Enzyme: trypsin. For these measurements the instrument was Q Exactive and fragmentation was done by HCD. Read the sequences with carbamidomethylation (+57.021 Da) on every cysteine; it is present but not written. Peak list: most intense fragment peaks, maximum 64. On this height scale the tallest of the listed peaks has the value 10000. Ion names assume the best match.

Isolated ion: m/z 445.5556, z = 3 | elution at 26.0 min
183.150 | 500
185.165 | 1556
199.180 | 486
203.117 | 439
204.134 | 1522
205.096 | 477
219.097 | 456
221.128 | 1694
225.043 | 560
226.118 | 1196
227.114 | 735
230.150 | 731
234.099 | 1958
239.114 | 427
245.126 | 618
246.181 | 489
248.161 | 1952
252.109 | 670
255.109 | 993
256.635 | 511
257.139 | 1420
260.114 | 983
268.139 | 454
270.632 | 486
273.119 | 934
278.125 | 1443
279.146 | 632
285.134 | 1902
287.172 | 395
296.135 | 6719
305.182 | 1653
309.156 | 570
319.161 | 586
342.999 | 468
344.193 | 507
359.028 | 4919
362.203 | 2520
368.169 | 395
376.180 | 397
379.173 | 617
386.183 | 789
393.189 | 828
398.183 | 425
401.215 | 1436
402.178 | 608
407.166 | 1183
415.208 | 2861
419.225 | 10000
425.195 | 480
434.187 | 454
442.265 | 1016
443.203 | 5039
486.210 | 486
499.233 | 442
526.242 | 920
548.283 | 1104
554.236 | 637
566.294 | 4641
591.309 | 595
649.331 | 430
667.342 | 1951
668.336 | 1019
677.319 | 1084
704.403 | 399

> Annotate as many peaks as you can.
248.16 is y2 | 305.18 is y3 | 362.20 is y4 | 419.23 is y5 | 566.29 is y6 | 667.34 is y7 | 296.14 is b3 | 443.20 is b4 | 270.63 is b5^2 | 230.15 is y2-H2O | 287.17 is y3-H2O | 344.19 is y4-H2O | 401.22 is y5-H2O | 548.28 is y6-H2O | 649.33 is y7-H2O | 278.13 is b3-H2O | 425.20 is b4-H2O | 376.18 is b7-H2O^2 | 268.14 is a3 | 415.21 is a4 | 205.10 is int(FG) | 226.12 is int(PQ) | 239.11 is int(TH) | 257.14 is int(HF-CO) | 273.12 is int(GGGT) | 285.13 is int(HF) | 368.17 is int(THF-H2O) | 386.18 is int(THF)

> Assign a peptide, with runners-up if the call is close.
GTHFPQTFGGGTK
How sure: 99%

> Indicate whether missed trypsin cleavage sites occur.
Missed cleavages: none.

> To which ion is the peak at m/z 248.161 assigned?
That peak, m/z 248.161, is y2: the last 2 residues (TK), charge 1+.